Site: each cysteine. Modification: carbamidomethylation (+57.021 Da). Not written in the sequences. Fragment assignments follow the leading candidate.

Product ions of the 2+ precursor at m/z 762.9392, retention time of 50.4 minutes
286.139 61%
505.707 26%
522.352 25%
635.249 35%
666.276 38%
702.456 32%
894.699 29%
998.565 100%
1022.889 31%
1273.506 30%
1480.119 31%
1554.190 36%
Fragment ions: y8 998.565, b3 286.139
Candidates, best first:
* GEVLKPINREELK, low, 60%
Neutral mass: 1523.864 Da

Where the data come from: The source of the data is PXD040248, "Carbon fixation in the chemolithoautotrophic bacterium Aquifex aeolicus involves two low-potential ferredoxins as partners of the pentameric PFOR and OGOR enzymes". The sample was sourced from Aquifex aeolicus. Recorded for this sample: strain: VF5; material: cells; medium: SME mineral medium with H2/CO2 and thiosulfate; time: late exponential phase; extract: soluble fraction. Protease: trypsin. The mass spectrometer used was Q Exactive, with HCD as the fragmentation method.